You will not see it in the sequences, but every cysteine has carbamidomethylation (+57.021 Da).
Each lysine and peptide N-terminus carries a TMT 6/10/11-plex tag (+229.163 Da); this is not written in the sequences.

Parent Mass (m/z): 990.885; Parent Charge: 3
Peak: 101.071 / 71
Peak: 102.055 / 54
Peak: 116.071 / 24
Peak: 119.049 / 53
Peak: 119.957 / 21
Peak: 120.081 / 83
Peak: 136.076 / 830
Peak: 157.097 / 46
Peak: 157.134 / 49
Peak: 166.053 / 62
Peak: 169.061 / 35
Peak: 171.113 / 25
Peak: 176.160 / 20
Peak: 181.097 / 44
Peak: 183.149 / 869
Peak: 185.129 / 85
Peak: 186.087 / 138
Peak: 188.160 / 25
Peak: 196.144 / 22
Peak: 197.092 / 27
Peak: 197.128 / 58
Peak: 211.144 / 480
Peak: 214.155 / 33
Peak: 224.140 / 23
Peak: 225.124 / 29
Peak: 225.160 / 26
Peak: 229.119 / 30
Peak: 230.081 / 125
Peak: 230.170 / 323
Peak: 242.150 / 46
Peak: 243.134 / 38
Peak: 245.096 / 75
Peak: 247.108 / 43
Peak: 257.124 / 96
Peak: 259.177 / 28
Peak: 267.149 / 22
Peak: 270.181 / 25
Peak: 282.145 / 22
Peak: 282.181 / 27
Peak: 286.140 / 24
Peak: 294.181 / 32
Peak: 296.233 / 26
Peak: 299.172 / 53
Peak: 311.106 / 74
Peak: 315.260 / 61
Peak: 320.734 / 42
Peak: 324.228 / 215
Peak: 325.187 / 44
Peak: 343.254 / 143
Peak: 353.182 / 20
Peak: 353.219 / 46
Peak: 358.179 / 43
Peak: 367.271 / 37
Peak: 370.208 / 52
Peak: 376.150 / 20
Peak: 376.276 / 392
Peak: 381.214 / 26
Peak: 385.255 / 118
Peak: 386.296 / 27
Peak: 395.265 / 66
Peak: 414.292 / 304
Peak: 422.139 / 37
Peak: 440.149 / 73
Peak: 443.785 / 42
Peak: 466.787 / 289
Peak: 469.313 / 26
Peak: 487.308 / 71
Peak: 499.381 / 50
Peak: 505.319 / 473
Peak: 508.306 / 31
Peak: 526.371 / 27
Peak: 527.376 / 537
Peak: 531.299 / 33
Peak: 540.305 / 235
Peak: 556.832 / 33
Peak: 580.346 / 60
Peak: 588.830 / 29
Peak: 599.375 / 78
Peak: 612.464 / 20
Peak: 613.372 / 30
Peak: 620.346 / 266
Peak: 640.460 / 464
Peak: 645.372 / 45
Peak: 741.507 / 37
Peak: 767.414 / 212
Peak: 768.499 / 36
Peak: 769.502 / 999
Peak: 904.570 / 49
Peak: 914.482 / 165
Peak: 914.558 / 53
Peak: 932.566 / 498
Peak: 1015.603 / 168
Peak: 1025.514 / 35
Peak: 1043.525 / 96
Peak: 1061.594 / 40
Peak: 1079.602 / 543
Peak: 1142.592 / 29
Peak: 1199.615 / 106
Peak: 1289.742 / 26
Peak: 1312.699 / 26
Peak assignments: {"y1": 376.276, "y2": 505.319, "y3": 620.346, "y4": 767.414, "y5": 914.482, "y6": 1043.525, "y7": 1142.592, "y8": 1199.615, "y9": 1312.699, "b1": 343.254, "b2": 414.292, "b3": 527.376, "b4": 640.460, "b5": 769.502, "b6": 932.566, "b7": 1079.602, "b9": 1289.742, "y2-H2O": 487.308, "y6-H2O": 1025.514, "b6-H2O": 914.558, "b7-CH4SO": 1015.603, "b7-H2O": 1061.594, "a1": 315.260, "a2": 386.296, "a3": 499.381, "a4": 612.464, "a5": 741.507, "a6": 904.570, "int(GV)": 157.097, "int(AI-CO)": 157.134, "int(LG)": 171.113, "int(PL-CO)": 183.149, "int(AI)": 185.129, "int(GQ)": 186.087, "int(PL)": 211.144, "int(QL-CO)": 214.155, "int(IE-H2O)": 225.124, "int(VE)": 229.119, "int(QL)": 242.150, "int(IE)": 243.134, "int(M(ox)P)": 245.096, "int(AGQ)": 257.124, "int(LGV)": 270.181, "int(GVE)": 286.140, "int(GQL)": 299.172, "int(YM(ox))": 311.106, "int(PLL)": 324.228, "int(M(ox)PL)": 358.179, "int(LAGQ)": 370.208, "int(PLLA)": 395.265, "int(EYM(ox)-H2O)": 422.139, "int(EYM(ox))": 440.149, "int(PLLAGQ)": 580.346, "imm(Q)": 101.071, "imm(E)": 102.055, "imm(F)": 120.081, "imm(Y)": 136.076, "tag ion": 230.170}
Matches:
- LAIIEYM(ox)PLLAGQLGVEFFDEK (confidence 99%)
Modifications: oxidation on M7 | Molecular formula: C134[13C]8H222N26[15N]2O38S | Theoretical neutral mass: 2969.6230 Da | Intensity explained: 83% | Backbone bonds with an ion: 17 of 21

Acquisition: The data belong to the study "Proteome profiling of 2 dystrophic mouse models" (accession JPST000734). Sample species: Mus musculus. Conditions of this sample: strain: C57BL/6 background; material: tibialis anterior muscle; health: mixed: healthy and Duchenne muscular dystrophy models; multiplexed genotypes: wild type, mdx, mdx52 (3 mice each); fraction: IEF fraction 26. Proteins were proteolysed with trypsin. Precursors were fragmented using HCD; instrument: Q Exactive.